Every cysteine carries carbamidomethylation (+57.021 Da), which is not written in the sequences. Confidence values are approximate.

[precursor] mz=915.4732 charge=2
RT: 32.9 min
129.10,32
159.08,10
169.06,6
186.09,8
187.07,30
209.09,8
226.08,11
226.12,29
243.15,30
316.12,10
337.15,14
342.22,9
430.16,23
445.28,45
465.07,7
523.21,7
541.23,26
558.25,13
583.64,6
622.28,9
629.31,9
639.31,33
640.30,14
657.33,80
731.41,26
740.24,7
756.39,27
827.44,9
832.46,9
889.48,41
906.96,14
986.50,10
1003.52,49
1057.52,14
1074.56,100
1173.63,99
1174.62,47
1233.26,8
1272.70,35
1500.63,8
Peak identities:
ion	m/z
y1-H2O	129.10
a2	159.08
b2-H2O	169.06
AN internal	186.09
b2	187.07
NK internal	243.15
b3	316.12
NKV internal	342.22
b4	430.16
y4	445.28
b5-NH3	541.23
b5	558.25
b13^2+	629.31
b6-H2O	639.31
b6-NH3	640.30
b6	657.33
y7	731.41
b7	756.39
b8	827.44
y8	832.46
y9	889.48
p-NH3^2+	906.96
y10-NH3	986.50
y10	1003.52
y11-NH3	1057.52
y11	1074.56
y12	1173.63
y13	1272.70
Candidate sequences:
1. DAENKVVANGTGTQGQLK [confident, 99%]
Modifications: none
Error: +2.2 ppm
Explained intensity: 83%
Bonds covered: 12 of 17
Organism: Homo sapiens
Precursor neutral mass: 1828.932 Da
Residues the ladder does not order: D1-A2, G12-T13, G15-K18

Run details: Sample from Homo sapiens. For these spectra the fragmentation method was HCD.